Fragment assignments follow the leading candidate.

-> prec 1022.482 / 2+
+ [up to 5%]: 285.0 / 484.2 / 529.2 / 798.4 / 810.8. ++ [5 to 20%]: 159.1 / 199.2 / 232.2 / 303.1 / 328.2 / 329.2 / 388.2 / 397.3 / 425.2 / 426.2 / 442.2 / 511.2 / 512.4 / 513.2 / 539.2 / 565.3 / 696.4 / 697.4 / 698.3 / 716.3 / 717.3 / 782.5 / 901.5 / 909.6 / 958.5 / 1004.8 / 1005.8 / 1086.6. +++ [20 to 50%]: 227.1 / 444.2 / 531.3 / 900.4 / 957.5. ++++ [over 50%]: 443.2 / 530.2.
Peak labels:
  159.1 immonium W
  199.2 a2
  227.1 b2
  232.2 y2
  328.2 b3
  442.2 b4
  443.2 y4
  444.2 y4 iso1
  511.2 b5-18
  529.2 b5
  530.2 y5
  531.3 y5 iso1
  716.3 y6
  717.3 y6 iso1
  900.4 y8
  901.5 y8 iso1
  909.6 y16^2
  957.5 y9
  958.5 b8
  1086.6 y10
Call: LLTNSWQDEGPSWSPNGR
Reliability: 99%
Formula: C89H130N26O30; Monoisotopic mass: 2042.9446 Da; Explained intensity: 78%; Bonds covered: 11 of 17; Protein match: Tol-Pal system protein TolB (tolB, A0ABU5LV43); Residues: 406-423

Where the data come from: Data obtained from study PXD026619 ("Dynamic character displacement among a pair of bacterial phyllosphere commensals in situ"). Species listed for the study: Rhizobium sp. Leaf68 and Sphingomonas sp. Leaf257. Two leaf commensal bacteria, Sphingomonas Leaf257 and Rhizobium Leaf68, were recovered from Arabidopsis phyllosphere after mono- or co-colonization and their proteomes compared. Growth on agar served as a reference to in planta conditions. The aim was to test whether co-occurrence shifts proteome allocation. Protease for the digest: trypsin. Acquisition: HCD on Orbitrap Fusion. MS2 resolution: low (0.5 m/z tolerance).